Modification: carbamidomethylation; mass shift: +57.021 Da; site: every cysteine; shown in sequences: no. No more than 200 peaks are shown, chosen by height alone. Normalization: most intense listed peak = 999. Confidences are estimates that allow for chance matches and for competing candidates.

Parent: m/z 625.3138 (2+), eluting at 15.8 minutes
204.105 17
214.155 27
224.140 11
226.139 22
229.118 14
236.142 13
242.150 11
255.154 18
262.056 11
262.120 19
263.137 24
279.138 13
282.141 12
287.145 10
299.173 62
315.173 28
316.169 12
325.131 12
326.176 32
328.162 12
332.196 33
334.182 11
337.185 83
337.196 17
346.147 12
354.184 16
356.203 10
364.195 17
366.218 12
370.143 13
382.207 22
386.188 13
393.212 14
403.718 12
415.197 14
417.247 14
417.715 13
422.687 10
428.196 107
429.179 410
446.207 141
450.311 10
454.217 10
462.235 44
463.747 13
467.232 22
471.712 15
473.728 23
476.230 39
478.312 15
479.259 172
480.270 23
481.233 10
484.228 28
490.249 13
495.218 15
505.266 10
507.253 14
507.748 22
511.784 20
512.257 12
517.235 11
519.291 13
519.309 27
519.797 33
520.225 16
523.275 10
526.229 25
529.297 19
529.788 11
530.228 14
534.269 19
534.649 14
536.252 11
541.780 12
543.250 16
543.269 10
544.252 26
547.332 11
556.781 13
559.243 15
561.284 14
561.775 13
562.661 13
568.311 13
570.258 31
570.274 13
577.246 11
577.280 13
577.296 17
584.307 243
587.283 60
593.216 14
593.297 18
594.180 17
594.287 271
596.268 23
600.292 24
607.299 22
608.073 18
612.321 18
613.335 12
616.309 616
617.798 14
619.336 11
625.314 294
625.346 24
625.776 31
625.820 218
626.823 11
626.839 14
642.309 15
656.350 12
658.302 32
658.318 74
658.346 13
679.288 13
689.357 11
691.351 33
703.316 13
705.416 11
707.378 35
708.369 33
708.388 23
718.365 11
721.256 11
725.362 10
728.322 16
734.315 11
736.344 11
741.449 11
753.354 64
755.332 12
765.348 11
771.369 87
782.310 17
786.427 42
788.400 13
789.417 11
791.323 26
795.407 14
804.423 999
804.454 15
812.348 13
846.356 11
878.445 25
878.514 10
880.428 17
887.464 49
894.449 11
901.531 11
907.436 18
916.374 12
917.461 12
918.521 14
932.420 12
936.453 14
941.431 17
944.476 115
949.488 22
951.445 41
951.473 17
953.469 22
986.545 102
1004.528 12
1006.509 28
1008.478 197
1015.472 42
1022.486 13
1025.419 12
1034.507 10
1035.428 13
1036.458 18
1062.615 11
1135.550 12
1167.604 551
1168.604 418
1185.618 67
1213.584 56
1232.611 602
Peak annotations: 332.196 [y3], 479.259 [y4], 594.287 [y5], 707.378 [y6], 354.184 [y6^2], 804.423 [y7], 951.473 [y8], 476.230 [y8^2], 1008.478 [y9], 561.284 [y10^2], 242.150 [b2], 299.173 [b3], 446.207 [b4], 543.250 [b5], 656.350 [b6], 771.369 [b7], 462.235 [y4-17], 689.357 [y6-18], 786.427 [y7-18], 887.464 [y8-64], 467.232 [y8-18^2], 944.476 [y9-64], 224.140 [b2-18], 282.141 [b3-17], 382.207 [b4-64], 428.196 [b4-18], 429.179 [b4-17], 526.229 [b5-17], 753.354 [b7-18], 1015.472 [b9-17], 214.155 [a2], 616.309 [parent-18^2], 625.314 [parent^2], 229.118 [internal LD], 262.120 [internal FN], 415.197 [internal LGM[+15.9949]P], 587.283 [internal PLDFN], 658.318 [internal PLDFNA], 625.820 [parent^2 isotope]
Likeliest peptide: QLGM[+15.9949]PLDFNAK (99%)
Modified residues: oxidation on M4 | Formula: C55H88N14O17S | Theoretical neutral mass: 1248.6173 Da | Precursor mass error: -3.4 ppm | Protein match: Vacuolar protein sorting/targeting protein VPS10 (PEP1, P32319) | Position in protein: 825-835 | Organism: Saccharomyces cerevisiae | Measured neutral mass: 1248.613 Da | Residues whose order the peaks leave open: N9-K11

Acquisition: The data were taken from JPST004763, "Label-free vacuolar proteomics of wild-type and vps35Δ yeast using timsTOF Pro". Sample source (organism): Saccharomyces cerevisiae. The sample: strain: BY4741; material: isolated vacuoles; genotype: wild type; time: stationary phase. Proteolysis: trypsin. Acquired on timsTOF Pro.